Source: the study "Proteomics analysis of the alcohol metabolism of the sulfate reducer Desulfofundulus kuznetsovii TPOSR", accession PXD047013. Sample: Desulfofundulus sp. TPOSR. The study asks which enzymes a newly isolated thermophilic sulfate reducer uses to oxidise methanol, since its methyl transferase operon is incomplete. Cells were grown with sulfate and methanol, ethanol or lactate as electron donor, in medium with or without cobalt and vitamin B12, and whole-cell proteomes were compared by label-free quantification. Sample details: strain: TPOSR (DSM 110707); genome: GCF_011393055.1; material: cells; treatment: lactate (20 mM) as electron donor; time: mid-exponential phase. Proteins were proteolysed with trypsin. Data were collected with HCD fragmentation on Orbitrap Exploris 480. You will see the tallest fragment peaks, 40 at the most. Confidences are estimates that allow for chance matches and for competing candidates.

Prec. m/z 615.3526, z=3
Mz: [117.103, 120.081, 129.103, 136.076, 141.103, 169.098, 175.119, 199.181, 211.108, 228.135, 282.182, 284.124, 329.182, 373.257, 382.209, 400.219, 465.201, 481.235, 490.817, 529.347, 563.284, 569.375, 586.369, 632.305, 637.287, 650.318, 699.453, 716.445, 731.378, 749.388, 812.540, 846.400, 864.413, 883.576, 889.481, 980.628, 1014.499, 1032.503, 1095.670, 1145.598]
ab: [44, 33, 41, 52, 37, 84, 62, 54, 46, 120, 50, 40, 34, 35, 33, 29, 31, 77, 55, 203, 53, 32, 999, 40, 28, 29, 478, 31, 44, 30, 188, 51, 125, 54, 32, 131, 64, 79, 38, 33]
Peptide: VQTAYSVDPALIGGVVVR - confident, 99%
Modified residues: none | Elemental formula: C83H138N22O25 | Calculated monoisotopic mass: 1843.0203 Da | Precursor mass error: +8.5 ppm | Cleavages seen: 14 of 17 | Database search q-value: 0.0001 | Precursor neutral mass: 1843.036 Da | Order not fixed by the main ion series: V1-Q2, G14-V15
Interpreted peaks:
136.076	imm(Y)
141.103	internal PA-CO
169.098	internal PA
175.119	y1
211.108	b2-NH3
228.135	b2
282.182	internal PAL
284.124	internal DPA
329.182	b3
373.257	y3
382.209	b4-H2O
400.219	b4
465.201	internal YSVD
490.817	y10^2
529.347	y5
563.284	b5
586.369	y6
632.305	b6-H2O
650.318	b6
699.453	y7
731.378	b7-H2O
749.388	b7
812.540	y8
846.400	b8-H2O
864.413	b8
883.576	y9
980.628	y10
1014.499	b10-H2O
1032.503	b10
1145.598	b11